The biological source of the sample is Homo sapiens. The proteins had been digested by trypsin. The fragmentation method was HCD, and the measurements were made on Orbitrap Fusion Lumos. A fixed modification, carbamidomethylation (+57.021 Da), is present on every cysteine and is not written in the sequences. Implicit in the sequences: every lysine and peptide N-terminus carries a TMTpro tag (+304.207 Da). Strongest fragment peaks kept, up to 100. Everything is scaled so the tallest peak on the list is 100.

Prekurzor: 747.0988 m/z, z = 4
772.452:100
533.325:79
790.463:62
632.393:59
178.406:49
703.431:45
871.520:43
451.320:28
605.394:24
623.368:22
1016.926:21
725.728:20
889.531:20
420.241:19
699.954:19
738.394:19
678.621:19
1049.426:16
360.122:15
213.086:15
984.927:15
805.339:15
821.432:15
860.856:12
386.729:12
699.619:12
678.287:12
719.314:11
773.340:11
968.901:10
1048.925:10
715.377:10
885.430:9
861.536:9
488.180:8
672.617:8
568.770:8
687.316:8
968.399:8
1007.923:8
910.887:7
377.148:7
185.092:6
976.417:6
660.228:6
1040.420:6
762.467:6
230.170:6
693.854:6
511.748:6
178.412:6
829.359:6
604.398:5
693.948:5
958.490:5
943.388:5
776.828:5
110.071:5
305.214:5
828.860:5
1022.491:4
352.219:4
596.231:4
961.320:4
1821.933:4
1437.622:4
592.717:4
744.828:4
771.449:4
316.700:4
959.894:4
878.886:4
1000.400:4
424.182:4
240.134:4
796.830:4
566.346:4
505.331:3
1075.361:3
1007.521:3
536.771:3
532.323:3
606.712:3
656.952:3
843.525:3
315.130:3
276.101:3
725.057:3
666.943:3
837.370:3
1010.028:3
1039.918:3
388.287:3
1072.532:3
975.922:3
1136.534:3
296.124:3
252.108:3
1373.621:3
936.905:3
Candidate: DLVASVPDM(+15.99)QGDGEDNHM(+15.99)DGDK
Reliability: near certain
Also possible: none in contention
Modified residues: oxidation on M9 and oxidation on M18; Precursor error: +1.2 ppm; Explained intensity: 72%; Backbone bonds with an ion: 17 of 21; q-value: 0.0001; From protein: Dr1-associated corepressor (DRAP1, Q14919); Residues: 85-106; Neutral mass: 2984.366 Da; Stretches of unproven order: D8-Q10, G13-D15
Peak identities:
mz,ion
772.452,b5-H2O
533.325,b2
790.463,b5
632.393,b3
703.431,b4
871.520,b6-H2O
451.320,y1
623.368,y3
1016.926,y16-CH4SO++
889.531,b6
420.241,b1
699.954,y16+++ iso1
738.394,y4
1049.426,y16++ iso1
360.122,int(PDM(+15.99))
213.086,int(PD)
805.339,y12++
821.432,y5-CH4SO
860.856,y13-NH3++
699.619,y16+++
719.314,y10++
773.340,y12-CH4SO++
968.901,y15-CH4SO++ iso1
1048.925,y16++
885.430,y5
861.536,a6
488.180,int(PDM(+15.99)Q)
568.770,y7++
687.316,y10-CH4SO++
968.399,y15-CH4SO++
185.092,int(PD-CO)
660.228,int(PDM(+15.99)QGD)
1040.420,y16-NH3++
762.467,a5
511.748,y6++
604.398,a3
958.490,y6-CH4SO
776.828,y11++
110.071,immonium H
305.214,intact tag
1022.491,y6
1437.622,y10
744.828,y11-CH4SO++
1000.400,y15++
796.830,y12-NH3++
566.346,y2
505.331,a2
536.771,y7-CH4SO++
276.101,int(M(+15.99)Q)
1039.918,y16-H2O++
1072.532,y7-CH4SO
1136.534,y7
252.108,int(NH)
1373.621,y10-CH4SO